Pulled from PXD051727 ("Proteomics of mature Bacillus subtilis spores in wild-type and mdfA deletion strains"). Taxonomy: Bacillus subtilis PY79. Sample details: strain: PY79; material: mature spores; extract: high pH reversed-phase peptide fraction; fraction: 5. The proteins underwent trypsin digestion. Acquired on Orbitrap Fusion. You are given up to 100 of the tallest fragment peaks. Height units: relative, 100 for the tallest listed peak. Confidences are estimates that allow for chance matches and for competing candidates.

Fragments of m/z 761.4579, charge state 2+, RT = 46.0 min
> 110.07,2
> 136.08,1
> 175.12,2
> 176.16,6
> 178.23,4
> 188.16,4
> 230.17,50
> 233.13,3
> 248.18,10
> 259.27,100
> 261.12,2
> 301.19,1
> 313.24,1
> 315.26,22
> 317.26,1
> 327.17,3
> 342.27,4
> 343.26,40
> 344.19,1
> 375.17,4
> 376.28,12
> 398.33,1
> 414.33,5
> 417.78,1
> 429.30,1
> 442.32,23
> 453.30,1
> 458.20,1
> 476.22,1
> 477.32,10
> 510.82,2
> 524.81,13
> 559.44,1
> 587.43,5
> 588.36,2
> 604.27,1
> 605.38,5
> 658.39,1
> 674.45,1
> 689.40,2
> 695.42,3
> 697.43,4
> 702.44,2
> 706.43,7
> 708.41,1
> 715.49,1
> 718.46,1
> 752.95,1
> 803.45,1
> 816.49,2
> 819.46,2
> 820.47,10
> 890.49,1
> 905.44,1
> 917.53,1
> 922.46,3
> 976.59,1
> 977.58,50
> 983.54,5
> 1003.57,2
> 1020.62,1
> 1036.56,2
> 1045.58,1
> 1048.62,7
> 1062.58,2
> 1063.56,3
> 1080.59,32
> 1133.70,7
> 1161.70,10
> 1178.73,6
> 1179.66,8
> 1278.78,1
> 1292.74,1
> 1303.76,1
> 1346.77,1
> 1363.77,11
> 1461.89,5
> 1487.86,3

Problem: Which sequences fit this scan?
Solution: [TMT6plex]-IVPYNTQTK[TMT6plex] (99%)

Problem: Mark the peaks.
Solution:
136.08,imm Y
230.17,intact tag
315.26,a1
343.26,b1
375.17,internal PYN
376.28,y1
414.33,a2
442.32,b2
476.22,internal PYNT
477.32,y2
588.36,y3-NH3
604.27,internal PYNTQ
605.38,y3
674.45,a4
689.40,y4-NH3
702.44,b4
706.43,y4
752.95,prec-NH3++
803.45,y5-NH3
816.49,b5
820.47,y5
917.53,b6
983.54,y6
1045.58,b7
1062.58,y7-H2O
1063.56,y7-NH3
1080.59,y7
1179.66,y8